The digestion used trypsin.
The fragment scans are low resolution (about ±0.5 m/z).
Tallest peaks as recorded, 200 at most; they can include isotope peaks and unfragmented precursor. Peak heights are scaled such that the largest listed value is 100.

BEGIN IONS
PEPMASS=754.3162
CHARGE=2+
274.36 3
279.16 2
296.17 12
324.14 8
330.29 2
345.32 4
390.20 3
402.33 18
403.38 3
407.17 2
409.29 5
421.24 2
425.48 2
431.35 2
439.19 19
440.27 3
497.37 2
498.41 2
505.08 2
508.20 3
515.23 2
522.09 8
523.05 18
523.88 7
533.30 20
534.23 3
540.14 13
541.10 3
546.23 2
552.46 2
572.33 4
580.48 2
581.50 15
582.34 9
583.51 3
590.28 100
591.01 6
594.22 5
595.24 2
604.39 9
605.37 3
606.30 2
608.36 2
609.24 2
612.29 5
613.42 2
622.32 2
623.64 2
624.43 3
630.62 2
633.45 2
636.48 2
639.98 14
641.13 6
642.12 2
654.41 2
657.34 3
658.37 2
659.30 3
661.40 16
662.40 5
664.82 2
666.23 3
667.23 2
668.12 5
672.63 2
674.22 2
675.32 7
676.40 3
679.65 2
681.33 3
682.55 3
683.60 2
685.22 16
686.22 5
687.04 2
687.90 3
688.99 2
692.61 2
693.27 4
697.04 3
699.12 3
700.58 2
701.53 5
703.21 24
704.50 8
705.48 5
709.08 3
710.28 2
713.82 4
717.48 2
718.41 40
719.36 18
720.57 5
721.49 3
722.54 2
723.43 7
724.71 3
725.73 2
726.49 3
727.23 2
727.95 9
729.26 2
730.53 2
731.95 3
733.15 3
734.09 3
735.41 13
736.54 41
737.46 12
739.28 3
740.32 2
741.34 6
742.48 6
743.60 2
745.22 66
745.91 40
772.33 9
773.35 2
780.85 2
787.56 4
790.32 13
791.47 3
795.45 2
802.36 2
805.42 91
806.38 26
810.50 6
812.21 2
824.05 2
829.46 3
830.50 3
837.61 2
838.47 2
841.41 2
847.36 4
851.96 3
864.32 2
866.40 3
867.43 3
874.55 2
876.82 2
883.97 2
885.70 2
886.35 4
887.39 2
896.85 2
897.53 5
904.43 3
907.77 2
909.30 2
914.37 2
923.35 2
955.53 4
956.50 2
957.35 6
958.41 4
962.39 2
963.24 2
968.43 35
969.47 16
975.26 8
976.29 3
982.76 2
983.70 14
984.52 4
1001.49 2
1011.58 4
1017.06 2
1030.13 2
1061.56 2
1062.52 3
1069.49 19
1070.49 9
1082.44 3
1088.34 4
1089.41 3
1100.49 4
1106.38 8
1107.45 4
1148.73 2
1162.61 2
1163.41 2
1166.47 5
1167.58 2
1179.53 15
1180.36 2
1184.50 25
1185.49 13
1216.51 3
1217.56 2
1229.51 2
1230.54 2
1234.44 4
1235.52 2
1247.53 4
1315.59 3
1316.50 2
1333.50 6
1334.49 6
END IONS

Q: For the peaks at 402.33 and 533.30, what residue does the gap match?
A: Gap 130.97: methionine (M), residue mass 131.04.

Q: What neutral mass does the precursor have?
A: M = (m/z − 1.00728) × 2 = 1506.618 Da.

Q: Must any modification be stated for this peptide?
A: Yes; carbamidomethylation on C1.

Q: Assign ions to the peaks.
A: y3 at 345.32, y4 at 402.33, y5 at 533.30, y6 at 604.39, y7 at 661.40, y8 at 718.41, y9 at 805.42, y10 at 968.43, y11 at 1069.49, y12 at 1184.50, b2 at 324.14, b3 at 439.19, b4 at 540.14, b5 at 703.21, b6 at 790.32, b7 at 847.36, b8 at 904.43, b9 at 975.26, b10 at 1106.38, b12 at 1234.44, b13 at 1333.50, b4-H2O at 522.09, b5-H2O at 685.22, b6-H2O at 772.33, b8-H2O at 886.35, b9-H2O at 957.35, b12-H2O at 1216.51, b13-H2O at 1315.59, a2 at 296.17, a5 at 675.32, p-H2O(2+) at 745.22, b3 isotope at 440.27, y5 isotope at 534.23, b4 isotope at 541.10, y6 isotope at 605.37, y7 isotope at 662.40, b5-H2O isotope at 686.22, y8 isotope at 719.36, b6-H2O isotope at 773.35, b6 isotope at 791.47, y9 isotope at 806.38, b8-H2O isotope at 887.39, b9-H2O isotope at 958.41, y10 isotope at 969.47, b9 isotope at 976.29, y11 isotope at 1070.49, b10 isotope at 1107.45, y12 isotope at 1185.49, b12-H2O isotope at 1217.56, b12 isotope at 1235.52, b13-H2O isotope at 1316.50

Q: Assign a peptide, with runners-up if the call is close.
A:
- C(cam)YDTYSGGAMGAVR (99%)

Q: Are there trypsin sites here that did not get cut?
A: Missed cleavages: none.